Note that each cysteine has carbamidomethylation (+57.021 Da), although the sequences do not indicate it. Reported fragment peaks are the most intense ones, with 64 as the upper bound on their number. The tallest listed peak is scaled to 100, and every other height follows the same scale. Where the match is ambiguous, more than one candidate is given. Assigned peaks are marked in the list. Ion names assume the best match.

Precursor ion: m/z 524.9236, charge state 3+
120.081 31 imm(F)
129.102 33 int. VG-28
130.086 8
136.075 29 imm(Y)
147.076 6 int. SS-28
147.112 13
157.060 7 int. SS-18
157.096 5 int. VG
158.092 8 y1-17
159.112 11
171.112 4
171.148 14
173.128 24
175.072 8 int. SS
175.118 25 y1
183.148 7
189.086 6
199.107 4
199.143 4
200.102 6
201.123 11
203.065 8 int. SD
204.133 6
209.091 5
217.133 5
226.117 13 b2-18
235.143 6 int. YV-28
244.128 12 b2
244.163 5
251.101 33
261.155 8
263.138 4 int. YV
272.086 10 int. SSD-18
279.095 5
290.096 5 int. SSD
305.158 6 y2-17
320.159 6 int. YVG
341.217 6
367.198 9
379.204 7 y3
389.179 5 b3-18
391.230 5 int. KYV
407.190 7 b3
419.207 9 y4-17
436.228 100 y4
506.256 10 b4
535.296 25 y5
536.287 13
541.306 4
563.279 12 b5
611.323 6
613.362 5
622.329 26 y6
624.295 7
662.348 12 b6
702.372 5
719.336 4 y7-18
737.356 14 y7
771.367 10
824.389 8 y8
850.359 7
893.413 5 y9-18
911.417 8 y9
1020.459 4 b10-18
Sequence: DKYVGVSSDSVGGFR [0.99]
Chemical formula: C68H105N19O24; Calculated mass: 1571.7580 Da; Error: -5.7 ppm; Cleavages seen: 12 of 14; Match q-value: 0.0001; Species: Mus musculus; Measured neutral mass: 1571.749 Da

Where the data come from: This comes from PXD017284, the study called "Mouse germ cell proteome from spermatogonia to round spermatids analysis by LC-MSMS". The sample is from Mus musculus. The sample: material: male germ cells; fraction: fraction 2. Protein digestion was performed with trypsin. How were the spectra acquired? On Q Exactive HF, using HCD.